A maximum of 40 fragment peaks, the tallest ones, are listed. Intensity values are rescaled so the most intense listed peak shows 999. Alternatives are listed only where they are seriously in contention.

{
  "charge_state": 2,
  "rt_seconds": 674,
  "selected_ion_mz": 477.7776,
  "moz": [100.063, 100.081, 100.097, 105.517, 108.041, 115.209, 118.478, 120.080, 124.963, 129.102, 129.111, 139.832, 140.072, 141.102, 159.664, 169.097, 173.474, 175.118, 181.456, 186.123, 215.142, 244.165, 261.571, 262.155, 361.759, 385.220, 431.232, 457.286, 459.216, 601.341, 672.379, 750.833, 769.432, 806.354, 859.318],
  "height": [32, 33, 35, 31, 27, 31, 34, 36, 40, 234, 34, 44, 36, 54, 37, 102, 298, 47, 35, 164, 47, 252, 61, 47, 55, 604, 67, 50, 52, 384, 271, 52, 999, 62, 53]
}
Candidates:
1. GKPAGLNAAR (prob. 0.99)
Modifications: none
Formula: C40H71N15O12
Theoretical neutral mass: 953.5407 Da
Precursor mass error: -0.0 ppm
Share of listed intensity explained: 59%
Bonds covered: 5 of 9
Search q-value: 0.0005
From protein: 40S ribosomal protein S23 (rps23a, B6JYH0)
Taxon: Schizosaccharomyces japonicus
Neutral mass: 953.541 Da
Order not shown by the fragments: G1-K2, G5-L6, N7-A9
Labelled peaks:
m/z 769.432: y8
m/z 385.220: y8(2+)
m/z 601.341: y6
m/z 672.379: y7
m/z 186.123: b2
m/z 169.097: b2-NH3
m/z 431.232: y4
m/z 175.118: y1

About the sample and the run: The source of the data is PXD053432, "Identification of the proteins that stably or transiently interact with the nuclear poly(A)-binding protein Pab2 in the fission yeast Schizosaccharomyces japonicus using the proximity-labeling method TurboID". Derived from Schizosaccharomyces japonicus. The study asks which proteins stably or transiently associate with the nuclear poly(A)-binding protein Pab2 in fission yeast Schizosaccharomyces japonicus, as part of work on Pab2's role in centromeric heterochromatin. Biotinylated proteins from a strain expressing Pab2-TurboID were compared with those from the untagged parental strain. Conditions of this sample: material: vegetative cells; genotype: Pab2-TurboID fusion; treatment: bait: Pab2-TurboID proximity labeling; extract: streptavidin enrichment of biotinylated proteins. The peptides result from digestion with trypsin. Mass spectrometer Orbitrap Fusion, fragmentation HCD.